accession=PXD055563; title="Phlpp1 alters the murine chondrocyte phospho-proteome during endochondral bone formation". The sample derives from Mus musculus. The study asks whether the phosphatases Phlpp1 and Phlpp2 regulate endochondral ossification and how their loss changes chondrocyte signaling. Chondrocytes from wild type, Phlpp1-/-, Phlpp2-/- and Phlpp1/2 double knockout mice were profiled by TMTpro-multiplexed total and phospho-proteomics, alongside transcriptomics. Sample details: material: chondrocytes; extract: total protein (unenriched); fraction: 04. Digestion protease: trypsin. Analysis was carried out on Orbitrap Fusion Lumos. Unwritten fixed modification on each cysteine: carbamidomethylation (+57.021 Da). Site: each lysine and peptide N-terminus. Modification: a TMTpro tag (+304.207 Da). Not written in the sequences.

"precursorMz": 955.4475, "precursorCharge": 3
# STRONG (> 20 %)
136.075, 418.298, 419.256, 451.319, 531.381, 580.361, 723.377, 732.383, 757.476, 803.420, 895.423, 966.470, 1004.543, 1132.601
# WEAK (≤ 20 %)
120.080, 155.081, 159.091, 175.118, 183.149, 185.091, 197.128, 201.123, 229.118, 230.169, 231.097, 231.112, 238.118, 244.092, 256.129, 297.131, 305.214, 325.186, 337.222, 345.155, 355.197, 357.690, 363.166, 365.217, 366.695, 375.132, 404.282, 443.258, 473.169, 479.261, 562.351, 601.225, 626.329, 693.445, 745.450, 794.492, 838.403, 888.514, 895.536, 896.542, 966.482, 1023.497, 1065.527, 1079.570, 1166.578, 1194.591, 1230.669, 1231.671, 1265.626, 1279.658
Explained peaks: 1023.497 is y9, 419.256 is b1, 732.383 is b4, 803.420 is b5, 966.482 is b6, 1079.570 is b7, 1194.591 is b8, 1265.626 is b9, 325.186 is internal PIN, 345.155 is internal NFT-H2O, 363.166 is internal NFT, 365.217 is internal PGPI, 375.132 is internal MNE, 479.261 is internal PGPIN, 626.329 is internal PGPINF, 120.080 is immonium F, 136.075 is immonium Y, 305.214 is cleaved tag
Candidates, best first:
1) NPTDAYLDAMMNEAPGPINFTMF (highly likely, 90%)
Calculated monoisotopic mass: 2863.3192 Da; Explained intensity: 25%; Protein: Myosin regulatory light chain 12B (Myl12b, Q3THE2); Termini: one end was not made by the enzyme